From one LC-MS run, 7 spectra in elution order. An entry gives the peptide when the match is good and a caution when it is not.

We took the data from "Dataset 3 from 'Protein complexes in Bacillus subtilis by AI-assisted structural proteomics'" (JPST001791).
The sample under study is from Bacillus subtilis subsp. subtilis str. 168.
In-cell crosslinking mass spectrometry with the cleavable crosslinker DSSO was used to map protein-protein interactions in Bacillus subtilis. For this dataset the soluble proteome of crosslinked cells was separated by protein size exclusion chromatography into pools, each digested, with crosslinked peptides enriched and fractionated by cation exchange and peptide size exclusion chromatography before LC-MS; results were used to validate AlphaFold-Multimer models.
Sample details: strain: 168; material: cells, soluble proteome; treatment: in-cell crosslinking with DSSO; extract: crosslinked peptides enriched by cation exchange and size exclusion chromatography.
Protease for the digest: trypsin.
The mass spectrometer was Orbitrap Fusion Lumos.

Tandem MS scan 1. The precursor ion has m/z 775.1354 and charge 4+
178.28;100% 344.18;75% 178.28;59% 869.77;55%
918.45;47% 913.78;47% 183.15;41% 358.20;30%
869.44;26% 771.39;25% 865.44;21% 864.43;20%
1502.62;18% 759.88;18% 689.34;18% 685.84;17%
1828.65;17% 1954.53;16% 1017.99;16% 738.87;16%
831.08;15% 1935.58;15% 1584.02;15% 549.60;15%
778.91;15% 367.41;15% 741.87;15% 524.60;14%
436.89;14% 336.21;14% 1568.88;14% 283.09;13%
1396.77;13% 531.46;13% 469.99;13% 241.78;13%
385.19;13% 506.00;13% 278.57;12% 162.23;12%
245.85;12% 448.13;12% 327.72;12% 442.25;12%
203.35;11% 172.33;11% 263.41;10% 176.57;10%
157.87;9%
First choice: not identified

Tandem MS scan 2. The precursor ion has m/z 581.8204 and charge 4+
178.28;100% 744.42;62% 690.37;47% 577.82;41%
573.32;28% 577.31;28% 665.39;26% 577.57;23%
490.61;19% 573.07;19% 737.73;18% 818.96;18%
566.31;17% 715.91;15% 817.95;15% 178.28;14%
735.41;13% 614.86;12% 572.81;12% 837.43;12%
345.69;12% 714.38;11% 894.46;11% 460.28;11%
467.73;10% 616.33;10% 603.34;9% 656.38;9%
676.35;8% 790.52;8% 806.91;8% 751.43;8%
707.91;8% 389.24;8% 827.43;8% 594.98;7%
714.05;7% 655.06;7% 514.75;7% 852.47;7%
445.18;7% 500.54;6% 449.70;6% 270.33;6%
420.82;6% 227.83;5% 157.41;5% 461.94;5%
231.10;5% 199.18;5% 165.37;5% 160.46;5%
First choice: no confident match

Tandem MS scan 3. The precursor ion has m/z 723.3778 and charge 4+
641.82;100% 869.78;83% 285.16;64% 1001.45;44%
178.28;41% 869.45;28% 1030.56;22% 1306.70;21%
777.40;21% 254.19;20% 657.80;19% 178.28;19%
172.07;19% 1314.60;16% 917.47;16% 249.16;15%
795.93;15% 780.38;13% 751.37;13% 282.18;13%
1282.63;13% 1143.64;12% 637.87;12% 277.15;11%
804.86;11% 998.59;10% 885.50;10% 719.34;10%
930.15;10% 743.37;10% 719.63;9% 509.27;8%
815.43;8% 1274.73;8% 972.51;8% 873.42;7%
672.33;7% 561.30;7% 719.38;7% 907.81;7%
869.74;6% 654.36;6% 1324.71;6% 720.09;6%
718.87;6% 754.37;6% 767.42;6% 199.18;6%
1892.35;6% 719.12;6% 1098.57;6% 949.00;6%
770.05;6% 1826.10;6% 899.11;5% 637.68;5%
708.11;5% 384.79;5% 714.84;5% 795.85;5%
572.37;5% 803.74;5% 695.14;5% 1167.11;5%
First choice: unassigned

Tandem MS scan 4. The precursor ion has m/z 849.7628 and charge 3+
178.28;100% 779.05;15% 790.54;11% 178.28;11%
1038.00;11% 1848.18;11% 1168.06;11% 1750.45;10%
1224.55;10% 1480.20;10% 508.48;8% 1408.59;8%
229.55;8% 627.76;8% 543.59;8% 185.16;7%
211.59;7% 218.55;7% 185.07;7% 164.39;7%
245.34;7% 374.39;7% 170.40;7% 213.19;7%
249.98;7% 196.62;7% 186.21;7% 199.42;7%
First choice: no reliable match

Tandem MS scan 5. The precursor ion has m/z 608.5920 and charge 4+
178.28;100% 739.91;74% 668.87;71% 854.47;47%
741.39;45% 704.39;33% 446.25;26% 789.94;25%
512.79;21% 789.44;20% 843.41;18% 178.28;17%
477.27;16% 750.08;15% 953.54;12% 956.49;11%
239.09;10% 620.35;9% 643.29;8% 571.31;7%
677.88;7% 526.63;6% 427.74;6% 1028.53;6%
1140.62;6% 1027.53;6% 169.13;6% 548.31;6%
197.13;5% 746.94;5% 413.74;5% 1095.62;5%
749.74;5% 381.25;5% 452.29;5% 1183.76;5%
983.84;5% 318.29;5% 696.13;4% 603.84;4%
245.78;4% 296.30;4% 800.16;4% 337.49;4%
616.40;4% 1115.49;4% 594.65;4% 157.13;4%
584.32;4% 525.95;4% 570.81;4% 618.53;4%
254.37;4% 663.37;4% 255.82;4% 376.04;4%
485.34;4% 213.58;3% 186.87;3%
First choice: no confident match

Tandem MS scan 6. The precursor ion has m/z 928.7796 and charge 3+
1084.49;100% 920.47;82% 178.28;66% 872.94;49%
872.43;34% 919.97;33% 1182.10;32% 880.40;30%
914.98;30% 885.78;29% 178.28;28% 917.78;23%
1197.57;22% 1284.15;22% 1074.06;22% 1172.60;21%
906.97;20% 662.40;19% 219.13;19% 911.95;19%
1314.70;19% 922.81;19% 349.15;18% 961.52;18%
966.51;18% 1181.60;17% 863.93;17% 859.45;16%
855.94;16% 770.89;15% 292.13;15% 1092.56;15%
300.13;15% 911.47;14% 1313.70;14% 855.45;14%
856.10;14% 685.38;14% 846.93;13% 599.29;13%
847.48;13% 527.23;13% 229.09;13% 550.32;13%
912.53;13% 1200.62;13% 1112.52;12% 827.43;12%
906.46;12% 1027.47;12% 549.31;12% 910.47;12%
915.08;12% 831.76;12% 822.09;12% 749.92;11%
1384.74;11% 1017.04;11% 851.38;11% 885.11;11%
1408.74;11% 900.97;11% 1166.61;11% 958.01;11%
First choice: no confident match

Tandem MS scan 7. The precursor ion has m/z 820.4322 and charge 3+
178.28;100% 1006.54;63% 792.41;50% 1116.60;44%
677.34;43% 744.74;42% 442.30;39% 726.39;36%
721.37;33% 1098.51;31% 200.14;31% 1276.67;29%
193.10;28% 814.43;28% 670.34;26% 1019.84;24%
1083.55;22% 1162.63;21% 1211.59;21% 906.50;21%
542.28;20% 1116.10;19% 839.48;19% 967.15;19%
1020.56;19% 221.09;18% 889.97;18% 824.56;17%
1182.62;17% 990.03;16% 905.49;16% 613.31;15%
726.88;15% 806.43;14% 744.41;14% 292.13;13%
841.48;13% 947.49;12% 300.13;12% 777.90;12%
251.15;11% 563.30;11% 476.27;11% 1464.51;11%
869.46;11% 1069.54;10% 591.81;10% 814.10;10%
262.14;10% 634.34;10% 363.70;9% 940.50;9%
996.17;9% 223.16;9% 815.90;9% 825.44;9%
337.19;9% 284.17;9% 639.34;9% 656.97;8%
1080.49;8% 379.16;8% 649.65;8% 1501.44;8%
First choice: not identified